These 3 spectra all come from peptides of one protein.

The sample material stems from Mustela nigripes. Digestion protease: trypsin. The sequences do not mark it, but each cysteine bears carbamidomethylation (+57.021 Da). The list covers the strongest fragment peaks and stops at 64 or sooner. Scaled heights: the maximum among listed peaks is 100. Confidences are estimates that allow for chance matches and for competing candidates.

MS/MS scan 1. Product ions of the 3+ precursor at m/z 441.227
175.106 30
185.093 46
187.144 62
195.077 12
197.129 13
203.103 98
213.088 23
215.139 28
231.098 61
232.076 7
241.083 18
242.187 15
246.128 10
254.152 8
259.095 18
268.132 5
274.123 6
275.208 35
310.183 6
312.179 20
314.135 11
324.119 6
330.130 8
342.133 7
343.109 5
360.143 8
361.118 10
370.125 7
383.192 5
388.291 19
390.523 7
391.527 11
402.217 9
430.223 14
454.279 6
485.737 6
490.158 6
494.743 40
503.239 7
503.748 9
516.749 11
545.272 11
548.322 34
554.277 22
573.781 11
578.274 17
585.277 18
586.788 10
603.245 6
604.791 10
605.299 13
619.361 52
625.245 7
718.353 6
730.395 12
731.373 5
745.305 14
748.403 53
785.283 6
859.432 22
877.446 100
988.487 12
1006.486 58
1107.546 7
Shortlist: {"LTTEEEACLKK": "very high, 99%"}
Ion assignments: 185.093 [int TT-H2O]; 187.144 [a2+]; 197.129 [b2-H2O+]; 203.103 [int TT]; 213.088 [int TE-H2O]; 215.139 [b2+]; 231.098 [int TE]; 232.076 [int AC]; 241.083 [int EE-H2O]; 242.187 [int LK]; 246.128 [int CL-CO]; 259.095 [int EE]; 274.123 [int CL]; 275.208 [y2+]; 310.183 [y5++]; 330.130 [int EEA]; 342.133 [int TEE-H2O]; 343.109 [int EAC-H2O]; 360.143 [int TEE]; 361.118 [int EAC]; 388.291 [y3+]; 402.217 [int CLK]; 430.223 [y7-H2O++]; 490.158 [int EEAC]; 494.743 [y8-H2O++]; 503.748 [y8++]; 545.272 [y9-H2O++]; 548.322 [y4+]; 554.277 [y9++]; 604.791 [y10++]; 605.299 [y10++ isotope]; 619.361 [y5+]; 730.395 [y6-H2O+]; 731.373 [y6-NH3+]; 748.403 [y6+]; 859.432 [y7-H2O+]; 877.446 [y7+]; 988.487 [y8-H2O+]; 1006.486 [y8+]; 1107.546 [y9+]

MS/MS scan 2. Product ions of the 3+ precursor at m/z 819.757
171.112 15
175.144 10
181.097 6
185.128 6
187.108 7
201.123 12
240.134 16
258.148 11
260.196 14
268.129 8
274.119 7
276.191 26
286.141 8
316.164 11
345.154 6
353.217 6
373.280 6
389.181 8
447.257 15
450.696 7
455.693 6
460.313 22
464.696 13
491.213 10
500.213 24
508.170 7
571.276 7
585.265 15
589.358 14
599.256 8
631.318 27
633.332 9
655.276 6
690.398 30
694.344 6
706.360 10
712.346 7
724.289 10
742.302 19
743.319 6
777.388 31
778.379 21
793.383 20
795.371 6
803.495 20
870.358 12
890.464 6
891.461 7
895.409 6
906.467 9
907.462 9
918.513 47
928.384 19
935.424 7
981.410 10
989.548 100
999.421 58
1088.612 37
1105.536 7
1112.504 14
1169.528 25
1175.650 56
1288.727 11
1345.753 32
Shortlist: {"M[+15.9949]KDYTSWAIGLSVADLTESILK": "very high, 99%"}
Ion assignments: 171.112 [int IG]; 185.128 [int AI]; 187.108 [int SV]; 201.123 [int LS]; 260.196 [y2+]; 274.119 [int SW]; 286.141 [int VAD]; 345.154 [int SWA]; 373.280 [y3+]; 455.693 [b7-H2O++]; 460.313 [y4+]; 464.696 [b7++]; 491.213 [b8-H2O++]; 500.213 [b8++]; 585.265 [b10++]; 589.358 [y5+]; 655.276 [b5+]; 690.398 [y6+]; 724.289 [b6-H2O+]; 742.302 [b6+]; 918.513 [y8+]; 928.384 [b7+]; 935.424 [b8-CH4SO+]; 981.410 [b8-H2O+]; 989.548 [y9+]; 999.421 [b8+]; 1088.612 [y10+]; 1112.504 [b9+]; 1169.528 [b10+]; 1175.650 [y11+]; 1288.727 [y12+]; 1345.753 [y13+]

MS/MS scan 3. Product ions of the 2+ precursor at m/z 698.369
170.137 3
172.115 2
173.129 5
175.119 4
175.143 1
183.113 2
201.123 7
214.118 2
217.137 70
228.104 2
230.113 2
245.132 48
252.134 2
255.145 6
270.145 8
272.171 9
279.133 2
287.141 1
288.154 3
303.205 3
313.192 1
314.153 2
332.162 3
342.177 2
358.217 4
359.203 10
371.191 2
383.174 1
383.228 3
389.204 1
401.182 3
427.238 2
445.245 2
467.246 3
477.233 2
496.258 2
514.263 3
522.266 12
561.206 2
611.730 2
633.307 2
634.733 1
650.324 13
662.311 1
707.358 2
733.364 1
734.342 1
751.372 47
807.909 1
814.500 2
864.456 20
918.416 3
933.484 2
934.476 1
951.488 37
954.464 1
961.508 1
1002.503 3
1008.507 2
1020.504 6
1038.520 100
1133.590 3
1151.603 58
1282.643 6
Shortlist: {"LMISSITQYSPR": "very high, 99%"}
Ion assignments: 173.129 [int IS-CO]; 175.119 [y1+]; 183.113 [int IS-H2O]; 201.123 [int IS]; 217.137 [a2+]; 230.113 [int TQ]; 245.132 [b2+]; 255.145 [y2-NH3+]; 270.145 [int ISS-H2O]; 272.171 [y2+]; 288.154 [int ISS]; 314.153 [int MIS-H2O]; 332.162 [int MIS]; 342.177 [y3-NH3+]; 358.217 [b3+]; 359.203 [y3+]; 389.204 [int SSIT]; 427.238 [b4-H2O+]; 445.245 [b4+]; 467.246 [y8-H2O++]; 514.263 [b5-H2O+]; 522.266 [y4+]; 650.324 [y5+]; 733.364 [y6-H2O+]; 734.342 [y6-NH3+]; 751.372 [y6+]; 864.456 [y7+]; 933.484 [y8-H2O+]; 951.488 [y8+]; 1020.504 [b9-NH3+]; 1038.520 [y9+]; 1133.590 [y10-H2O+]; 1151.603 [y10+]; 1282.643 [y11+]

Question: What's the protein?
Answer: L-lactate dehydrogenase (LOC101686916, A0A8U0NHL0, Mustela putorius).

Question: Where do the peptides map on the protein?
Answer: LMISSITQYSPR (162-173), MKDYTSWAIGLSVADLTESILK (287-308), LTTEEEACLKK (351-361).

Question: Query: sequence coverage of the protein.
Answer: They account for 45 of the protein's 375 residues (12%).